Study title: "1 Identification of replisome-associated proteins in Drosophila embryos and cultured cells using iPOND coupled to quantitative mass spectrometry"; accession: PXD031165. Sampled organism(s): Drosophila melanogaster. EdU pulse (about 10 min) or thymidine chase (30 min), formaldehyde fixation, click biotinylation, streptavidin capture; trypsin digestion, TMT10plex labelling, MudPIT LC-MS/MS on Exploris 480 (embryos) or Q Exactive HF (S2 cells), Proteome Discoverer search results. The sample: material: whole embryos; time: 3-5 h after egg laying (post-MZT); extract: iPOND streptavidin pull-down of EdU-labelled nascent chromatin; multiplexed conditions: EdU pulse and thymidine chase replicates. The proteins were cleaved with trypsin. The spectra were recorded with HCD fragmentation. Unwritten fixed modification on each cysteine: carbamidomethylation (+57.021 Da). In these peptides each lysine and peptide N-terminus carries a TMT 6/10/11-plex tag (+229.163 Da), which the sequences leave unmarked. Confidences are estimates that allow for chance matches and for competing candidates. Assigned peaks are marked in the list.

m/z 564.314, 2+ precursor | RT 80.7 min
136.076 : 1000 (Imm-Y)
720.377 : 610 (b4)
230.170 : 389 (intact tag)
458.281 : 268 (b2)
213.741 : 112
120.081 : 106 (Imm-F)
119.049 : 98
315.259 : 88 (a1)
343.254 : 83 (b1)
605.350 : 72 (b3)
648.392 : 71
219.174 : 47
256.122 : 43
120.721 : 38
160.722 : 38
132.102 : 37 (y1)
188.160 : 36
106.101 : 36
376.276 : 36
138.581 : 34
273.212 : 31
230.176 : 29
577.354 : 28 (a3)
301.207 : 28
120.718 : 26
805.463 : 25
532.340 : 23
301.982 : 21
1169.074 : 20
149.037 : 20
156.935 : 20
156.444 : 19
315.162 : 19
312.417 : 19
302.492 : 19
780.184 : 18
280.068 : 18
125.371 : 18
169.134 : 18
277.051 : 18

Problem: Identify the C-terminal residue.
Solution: Leucine or isoleucine (L/I)

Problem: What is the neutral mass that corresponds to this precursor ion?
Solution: (m/z − 1.00728) × 2 = 1126.613 Da.

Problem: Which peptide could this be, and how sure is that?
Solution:
* IDFDLYL, probability 85%
* LDFDIYL, probability 10%

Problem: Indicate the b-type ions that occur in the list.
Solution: b1, b2, b3 and b4.